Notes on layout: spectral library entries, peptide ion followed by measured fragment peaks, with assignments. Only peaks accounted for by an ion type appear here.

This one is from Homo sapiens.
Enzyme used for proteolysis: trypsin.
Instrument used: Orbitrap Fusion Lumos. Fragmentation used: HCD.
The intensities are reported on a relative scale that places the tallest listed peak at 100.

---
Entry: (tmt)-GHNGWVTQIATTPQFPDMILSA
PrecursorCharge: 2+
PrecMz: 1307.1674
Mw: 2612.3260
mass: [1495.7946, 1477.7766, 1394.7343, 1376.7238, 1293.6821, 1222.6479, 1118.5463, 1109.5667, 981.5041, 963.4995, 934.4878, 893.4397, 880.4632, 781.3927, 753.3978, 746.3666, 739.3881, 716.3004, 688.8666, 595.3135, 585.2694, 538.2964, 457.2116, 373.1875, 360.1587, 344.1275]
rel: [29, 51, 45, 24, 74, 90, 21, 99, 30, 21, 16, 22, 90, 84, 45, 27, 45, 29, 50, 20, 27, 34, 69, 68, 15, 100]
ion: ["b12", "b12-H2O", "b11", "b11-H2O", "b10", "b9", "y10", "b8", "b7", "b7-H2O", "b15(2+)", "y8", "b6", "b5", "a5", "y7", "b12-H2O(2+)", "internal-PQFPDM", "b11-H2O(2+)", "b4", "internal-PQFPD", "b3", "internal-PDMI", "internal-PQF", "internal-DMI", "internal-PDM"]
Confidence: very high, 99%

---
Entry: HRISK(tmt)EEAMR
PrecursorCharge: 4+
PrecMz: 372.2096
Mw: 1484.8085
mass: [635.2808, 617.2697, 596.8267, 574.3377, 555.3160, 540.2888, 506.2382, 496.7739, 494.2842, 490.7962, 488.2283, 450.2599, 426.2745, 417.7635, 390.2253, 377.1969, 370.5469, 367.7072, 360.1702, 327.5333, 306.1597, 294.1674, 289.1331, 284.5191, 277.1408, 247.6455, 238.6398, 230.1703, 175.1189, 158.0924, 147.5873, 112.0870, 110.0713]
rel: [8, 6, 5, 3, 6, 5, 18, 4, 5, 8, 11, 6, 12, 4, 3, 30, 3, 3, 3, 6, 16, 18, 11, 3, 20, 9, 5, 100, 41, 12, 12, 5, 54]
ion: ["y5", "y5-H2O", "y8(2+)", "internal-SK(tmt)E", "b7(2+)", "y7(2+)", "y4", "y6(2+)", "b4", "b6(2+)", "y4-H2O", "y9(3+)", "b5(2+)", "b5-NH3(2+)", "b3-NH3", "y3", "b7(3+)", "precursor-H2O(4+)", "y3-NH3", "b6(3+)", "y2", "b2", "y2-NH3", "b5(3+)", "b2-NH3", "b4(2+)", "b4-H2O(2+)", "tag ion", "y1", "y1-NH3", "b2(2+)", "R-NH3 immonium", "H immonium"]
Confidence: very high, 99%

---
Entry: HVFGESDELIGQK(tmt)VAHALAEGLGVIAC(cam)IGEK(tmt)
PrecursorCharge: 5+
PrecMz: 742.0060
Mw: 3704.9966
mass: [1344.2109, 1294.6818, 1266.1587, 1209.6172, 1127.5292, 1116.6082, 1081.0804, 1024.5294, 1014.4488, 989.0179, 957.8618, 934.1706, 925.5045, 920.4923, 906.4846, 901.3727, 896.4826, 884.9759, 863.4584, 844.4534, 835.4522, 806.7573, 787.7490, 772.3236, 744.7371, 721.0575, 683.3644, 675.4229, 659.6834, 657.4124, 562.3397, 544.3292, 505.3182, 418.2311, 384.2034, 376.2761, 366.1928, 345.1590, 338.2170, 237.1346, 232.0753, 230.1700, 209.1396, 133.0430, 120.0808, 110.0712]
rel: [2, 3, 2, 2, 2, 3, 3, 3, 3, 5, 2, 4, 2, 7, 17, 3, 16, 3, 76, 10, 28, 33, 12, 2, 11, 11, 10, 25, 6, 1, 100, 5, 17, 2, 3, 22, 4, 2, 2, 31, 3, 8, 26, 6, 2, 9]
ion: ["b24(2+)", "b23(2+)", "b22(2+)", "b21(2+)", "b10", "b19(2+)", "b18(2+)", "b17(2+)", "b9", "b16(2+)", "b26(3+)", "b25(3+)", "y16-NH3(2+)", "b15(2+)", "y6", "b8", "b24(3+)", "b14(2+)", "b23(3+)", "b22(3+)", "y5", "b21(3+)", "b20(3+)", "b7", "b19(3+)", "b18(3+)", "b17(3+)", "y4", "b16(3+)", "y4-H2O", "y3", "y3-H2O", "y2", "y5(2+)", "b3", "y1", "b3-H2O", "internal-IAC(cam)", "y4(2+)", "b2", "internal-AC(cam)", "tag ion", "a2", "C(cam) immonium", "F immonium", "H immonium"]
Confidence: very high, 99%

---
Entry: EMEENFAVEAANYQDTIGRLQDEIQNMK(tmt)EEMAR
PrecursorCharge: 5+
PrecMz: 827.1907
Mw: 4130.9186
mass: [1237.6071, 1196.1198, 1094.5604, 1061.8522, 1061.5150, 1018.8365, 1018.5046, 994.8317, 971.4822, 971.1430, 950.3934, 933.1285, 878.7775, 861.9344, 851.3206, 836.4255, 836.0923, 833.3162, 804.4052, 798.0841, 797.7479, 780.2906, 762.2748, 739.8878, 726.3701, 707.3568, 683.3491, 655.3384, 633.2234, 615.2144, 506.2349, 377.1964, 373.1380, 372.1216, 355.1258, 300.1561, 261.0890, 243.0794, 233.0941, 230.1697, 175.1185, 136.0753, 120.0805]
rel: [12, 10, 12, 60, 17, 74, 29, 20, 100, 39, 10, 28, 75, 11, 20, 91, 51, 15, 61, 96, 54, 19, 47, 17, 15, 11, 13, 13, 20, 11, 13, 14, 15, 16, 21, 12, 15, 12, 28, 30, 20, 43, 54]
ion: ["y8", "y18(2+)", "y26(3+)", "y25(3+)+i", "y25(3+)", "y24(3+)+i", "y24(3+)", "y23(3+)", "y22(3+)+i", "y22(3+)", "b8", "y21(3+)", "y20(3+)", "y12(2+)", "b7", "y19(3+)+i", "y19(3+)", "b7-H2O", "y11(2+)", "y18(3+)+i", "y18(3+)", "b6", "b6-H2O", "y10(2+)", "y16(3+)", "y15(3+)", "y9(2+)", "y14(3+)", "b5", "b5-H2O", "y4", "y3", "internal-EEN", "b3-H2O", "internal-EEN-H2O", "internal-AVE", "b2", "b2-H2O", "a2", "tag ion", "y1", "Y immonium", "F immonium"]
Confidence: very high, 99%